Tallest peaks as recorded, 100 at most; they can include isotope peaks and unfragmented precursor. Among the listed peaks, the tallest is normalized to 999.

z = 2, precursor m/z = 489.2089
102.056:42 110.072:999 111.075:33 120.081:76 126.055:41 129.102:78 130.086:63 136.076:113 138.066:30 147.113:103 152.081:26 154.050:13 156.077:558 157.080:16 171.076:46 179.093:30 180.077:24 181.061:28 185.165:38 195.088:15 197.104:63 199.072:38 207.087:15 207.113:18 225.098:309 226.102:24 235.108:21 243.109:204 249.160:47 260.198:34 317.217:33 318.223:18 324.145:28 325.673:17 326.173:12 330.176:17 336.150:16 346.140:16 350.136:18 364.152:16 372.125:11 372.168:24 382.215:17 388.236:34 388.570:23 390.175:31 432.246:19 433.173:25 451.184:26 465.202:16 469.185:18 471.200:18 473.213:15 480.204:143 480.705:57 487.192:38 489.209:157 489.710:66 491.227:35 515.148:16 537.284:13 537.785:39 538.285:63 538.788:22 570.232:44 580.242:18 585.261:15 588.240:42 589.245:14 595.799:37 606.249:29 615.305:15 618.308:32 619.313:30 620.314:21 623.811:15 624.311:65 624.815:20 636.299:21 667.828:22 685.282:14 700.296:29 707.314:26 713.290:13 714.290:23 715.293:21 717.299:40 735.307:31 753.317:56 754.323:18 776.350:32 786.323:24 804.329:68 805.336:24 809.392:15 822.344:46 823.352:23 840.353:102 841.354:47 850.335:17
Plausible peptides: {"HSFDTFSH": "almost certain"}
Formula: C44H56N12O14
Calculated mass: 976.4039 Da
Share of listed intensity explained: 68%
Bonds covered: 7 of 7
Source protein: Aldehyde dehydrogenase family 3 member A2 (ALDH3A2, P51648)
Protein positions: 414-421
Protein's organism: Homo sapiens
Measured neutral mass: 976.403 Da
Stretches of unproven order: none
Identified fragments:
110.07 → Imm-H
111.08 → Imm-H M+1
120.08 → Imm-F
138.07 → y1-H2O
156.08 → y1
157.08 → y1 M+1
197.10 → a2
207.09 → b2-H2O
207.11 → int. SF-CO
225.10 → b2
226.10 → b2 M+1
235.11 → int. SF
243.11 → y2
346.14 → int. FDT-H2O
350.14 → int. SFD
364.15 → int. FDT
372.17 → b3
390.18 → y3
451.18 → int. SFDT
469.19 → b4-H2O
473.21 → y4-H2O
480.20 → prec-H2O^2
480.71 → prec-H2O^2 M+1
487.19 → b4
489.21 → prec^2
489.71 → prec^2 M+1
491.23 → y4
570.23 → b5-H2O
588.24 → b5
589.25 → b5 M+1
606.25 → y5
707.31 → a6
717.30 → b6-H2O
735.31 → b6
753.32 → y6
754.32 → y6 M+1
804.33 → b7-H2O
805.34 → b7-H2O M+1
822.34 → b7
823.35 → b7 M+1
840.35 → y7
841.35 → y7 M+1

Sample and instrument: The sample comes from Homo sapiens. The sample: method: Q Exactive, LC-MS/MS. The fragments were produced by HCD.